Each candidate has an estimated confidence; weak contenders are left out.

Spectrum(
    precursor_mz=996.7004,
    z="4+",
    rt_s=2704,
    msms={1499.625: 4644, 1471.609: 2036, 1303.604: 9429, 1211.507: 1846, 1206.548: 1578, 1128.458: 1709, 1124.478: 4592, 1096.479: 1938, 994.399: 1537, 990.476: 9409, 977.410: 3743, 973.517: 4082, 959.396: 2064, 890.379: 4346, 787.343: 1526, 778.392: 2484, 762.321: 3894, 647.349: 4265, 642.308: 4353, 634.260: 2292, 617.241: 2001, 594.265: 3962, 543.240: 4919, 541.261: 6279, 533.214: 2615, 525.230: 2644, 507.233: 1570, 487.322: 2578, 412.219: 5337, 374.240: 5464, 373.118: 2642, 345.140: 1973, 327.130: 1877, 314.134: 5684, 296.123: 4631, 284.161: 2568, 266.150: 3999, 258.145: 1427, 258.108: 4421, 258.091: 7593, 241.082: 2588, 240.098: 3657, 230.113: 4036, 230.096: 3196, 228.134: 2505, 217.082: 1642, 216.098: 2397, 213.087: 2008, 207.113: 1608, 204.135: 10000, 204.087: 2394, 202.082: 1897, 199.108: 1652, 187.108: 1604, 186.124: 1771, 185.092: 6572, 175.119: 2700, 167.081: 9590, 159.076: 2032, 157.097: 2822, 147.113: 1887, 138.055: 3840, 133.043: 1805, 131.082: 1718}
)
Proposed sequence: RC[Carbamidomethyl]SETQQSFSNSSPTDTQVPSVQEPSEPDC[Carbamidomethyl]MLGIGK
ID confidence: 90%
Mass error: +2.7 ppm; Share of listed intensity explained: 60%; Measured neutral mass: 3982.772 Da; Order not shown by the fragments: R1-E4, N11-S13, P14-E24, S26-E27, P28-D29, C30-M31, G33-I34
Fragment ions:
147.113	y1+ +K
204.135	y2+ +G
374.240	y4+ +GI
487.322	y5+ +L
778.392	y7+ +C[Carbamidomethyl]M
990.476	y9+ +PD
1206.548	y11+ +SE
1303.604	y12+ +P
533.214	b4+
634.260	b5+ +T
762.321	b6+ +Q
890.379	b7+ +Q
977.410	b8+ +S
1124.478	b9+ +F
1211.507	b10+ +S
1499.625	b13+ +NSS
186.124	y2-H2O+
187.108	y2-NH3+
258.108	b4-H2O++
617.241	b5-NH3+
959.396	b8-H2O+
1096.479	a9+
228.134	internal-GIG
266.150	internal-VPS-H2O
284.161	internal-VPS
296.123	internal-PTD-H2O
314.134	internal-PTD
327.130	internal-DTQ-H2O
345.140	internal-DTQ
373.118	internal-PDC[Carbamidomethyl]
412.219	internal-QVPS
541.261	internal-PSVQE
543.240	internal-PTDTQ
642.308	internal-PTDTQV
133.043	immonium C(cam)

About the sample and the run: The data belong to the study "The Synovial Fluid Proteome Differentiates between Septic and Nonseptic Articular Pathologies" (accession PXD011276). The origin of the sample is Equus caballus. Sample conditions: material: synovial fluid; health: osteoarthritis; extract: ProteoMiner low-abundance protein enrichment, on-bead tryptic digest. Enzyme used for proteolysis: trypsin. MS instrument: Q Exactive.